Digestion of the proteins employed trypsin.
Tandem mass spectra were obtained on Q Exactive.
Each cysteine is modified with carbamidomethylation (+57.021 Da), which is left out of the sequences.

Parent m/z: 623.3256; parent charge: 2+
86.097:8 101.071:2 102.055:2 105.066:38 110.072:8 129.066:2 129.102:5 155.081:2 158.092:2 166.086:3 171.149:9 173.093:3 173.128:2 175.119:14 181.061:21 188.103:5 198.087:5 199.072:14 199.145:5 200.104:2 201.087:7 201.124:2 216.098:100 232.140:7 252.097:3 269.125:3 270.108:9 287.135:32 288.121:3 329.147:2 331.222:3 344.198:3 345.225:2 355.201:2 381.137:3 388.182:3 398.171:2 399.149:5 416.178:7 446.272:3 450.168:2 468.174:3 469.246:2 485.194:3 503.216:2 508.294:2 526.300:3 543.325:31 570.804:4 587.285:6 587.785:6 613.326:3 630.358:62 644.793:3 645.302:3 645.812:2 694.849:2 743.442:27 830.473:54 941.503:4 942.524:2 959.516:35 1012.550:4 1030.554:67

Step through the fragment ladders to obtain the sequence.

Neutral mass 1244.637 Da (precursor m/z 623.3256, 2+).

In the y series, reading runs from the C-terminus and begins at water plus a proton (19.018):
y1 175.119: +156.101 = R
y2 232.140: +57.021 = G
y3 345.225: +113.085 = L/I
y4 446.272: +101.047 = T
y5 543.325: +97.053 = P
y6 630.358: +87.033 = S
y7 743.442: +113.084 = L/I
y8 830.473: +87.031 = S
y9 959.516: +129.043 = E
y10 1030.554: +71.038 = A
Last y -> MH+ (whole peptide): 215.09 = a gap that may be N + T, or Q + S (this step gives no order)

b series, read from the N-terminus, starting from a proton (1.007):
b2 216.098: +215.091 = a gap that may be N + T, or Q + S (this step gives no order)
b3 287.135: +71.037 = A
b4 416.178: +129.043 = E

Putting the steps together: [215.091 Da]AESLSPTLGR. This is not a full sequence. Each L may be isoleucine.

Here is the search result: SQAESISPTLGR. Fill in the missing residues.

215.091 Da is SQ, whose residues add up to 215.091.
Total: 1244.636 Da calculated, 1244.637 Da from the precursor.

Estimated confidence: 0.99
Matched peaks: 86.097 (imm. L/I) | 101.071 (imm. Q) | 102.055 (imm. E) | 158.092 (y(1)-NH3) | 173.093 (internal AE-CO) | 173.128 (internal SI-CO) | 175.119 (y(1)) | 188.103 (a(2)) | 198.087 (b(2)-H2O) | 199.072 (b(2)-NH3) | 200.104 (internal QA) | 201.087 (internal AE) | 201.124 (internal SI) | 216.098 (b(2)) | 232.140 (y(2)) | 269.125 (b(3)-H2O) | 270.108 (b(3)-NH3) | 287.135 (b(3)) | 288.121 (internal AES) | 329.147 (internal QAE) | 345.225 (y(3)) | 388.182 (a(4)) | 398.171 (b(4)-H2O) | 399.149 (b(4)-NH3) | 416.178 (b(4)) | 446.272 (y(4)) | 485.194 (b(5)-H2O) | 526.300 (y(5)-NH3) | 543.325 (y(5)) | 570.804 (y(11)-H2O++) | 613.326 (y(6)-NH3) | 630.358 (y(6)) | 743.442 (y(7)) | 830.473 (y(8)) | 941.503 (y(9)-H2O) | 959.516 (y(9)) | 1012.550 (y(10)-H2O) | 1030.554 (y(10))